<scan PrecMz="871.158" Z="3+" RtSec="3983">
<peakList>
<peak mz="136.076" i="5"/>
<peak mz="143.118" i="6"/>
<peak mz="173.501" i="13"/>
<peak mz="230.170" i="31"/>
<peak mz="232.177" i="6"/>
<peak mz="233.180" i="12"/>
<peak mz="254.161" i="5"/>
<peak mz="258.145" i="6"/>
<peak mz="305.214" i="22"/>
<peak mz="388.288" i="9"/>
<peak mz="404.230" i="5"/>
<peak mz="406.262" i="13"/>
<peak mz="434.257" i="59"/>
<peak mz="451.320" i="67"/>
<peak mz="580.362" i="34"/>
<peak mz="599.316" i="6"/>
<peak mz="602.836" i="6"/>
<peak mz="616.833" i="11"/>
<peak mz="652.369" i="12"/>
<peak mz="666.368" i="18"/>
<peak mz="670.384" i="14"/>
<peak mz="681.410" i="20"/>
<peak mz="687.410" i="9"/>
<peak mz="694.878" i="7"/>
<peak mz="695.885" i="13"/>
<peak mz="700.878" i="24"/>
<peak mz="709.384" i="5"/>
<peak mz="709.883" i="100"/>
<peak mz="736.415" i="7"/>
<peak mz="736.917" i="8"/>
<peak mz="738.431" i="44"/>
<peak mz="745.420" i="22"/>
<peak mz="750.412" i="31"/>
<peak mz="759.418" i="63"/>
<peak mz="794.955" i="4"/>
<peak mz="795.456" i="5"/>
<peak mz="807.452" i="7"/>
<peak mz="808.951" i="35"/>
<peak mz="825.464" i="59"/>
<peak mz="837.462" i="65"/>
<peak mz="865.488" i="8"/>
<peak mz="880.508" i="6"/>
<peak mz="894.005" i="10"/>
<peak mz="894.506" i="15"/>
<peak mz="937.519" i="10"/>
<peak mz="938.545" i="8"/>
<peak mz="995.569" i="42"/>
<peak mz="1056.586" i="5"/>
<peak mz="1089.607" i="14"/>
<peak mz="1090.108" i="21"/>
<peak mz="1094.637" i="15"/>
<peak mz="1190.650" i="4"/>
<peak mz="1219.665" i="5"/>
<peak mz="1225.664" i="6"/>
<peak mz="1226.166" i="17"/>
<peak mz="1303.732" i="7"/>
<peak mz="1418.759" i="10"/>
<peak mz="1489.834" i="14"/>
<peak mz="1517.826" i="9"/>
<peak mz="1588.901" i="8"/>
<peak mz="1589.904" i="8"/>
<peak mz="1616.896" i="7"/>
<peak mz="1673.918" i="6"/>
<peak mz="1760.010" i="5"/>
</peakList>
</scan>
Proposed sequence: [TMTpro]-EPRPPSYTVSVVGLSGTEK[TMTpro]
Confidence in the match: 99%
Other candidates: nothing close
Mods: a TMTpro tag on the N-terminus and a TMTpro tag on K19; Molecular formula: C104[13C]14H193N25[15N]4O36; Calculated monoisotopic mass: 2610.4514 Da; Bond coverage: 13 of 18; Taxon: Rattus norvegicus; Order taken from the database: P2-R3, P4-T8
Fragment matches: 451.320 -> y1, 580.362 -> y2, 681.410 -> y3, 738.431 -> y4, 825.464 -> y5, 938.545 -> y6, 995.569 -> y7, 1094.637 -> y8, 1089.607 -> y18²⁺, 434.257 -> b1, 687.410 -> b3, 616.833 -> b8²⁺, 666.368 -> b9²⁺, 1418.759 -> b10, 709.883 -> b10²⁺, 1517.826 -> b11, 759.418 -> b11²⁺, 1616.896 -> b12, 808.951 -> b12²⁺, 1673.918 -> b13, 837.462 -> b13²⁺, 894.005 -> b14²⁺, 937.519 -> b15²⁺, 807.452 -> y5-H2O, 404.230 -> y5-H2O²⁺, 670.384 -> b3-NH3, 700.878 -> b10-H2O²⁺, 750.412 -> b11-H2O²⁺, 406.262 -> a1, 1489.834 -> a11, 1588.901 -> a12, 865.488 -> prec-NH3³⁺, 254.161 -> PR internal, 258.145 -> GLS internal, 136.076 -> imm Y, 305.214 -> tag ion, 894.506 -> b14²⁺ 13C, 1090.108 -> y18²⁺ 13C, 1589.904 -> a12 13C

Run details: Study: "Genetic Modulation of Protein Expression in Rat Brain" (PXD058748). Derived from Rattus norvegicus. The proteins were cleaved with trypsin. Mass spectrometer Orbitrap Fusion, fragmentation HCD.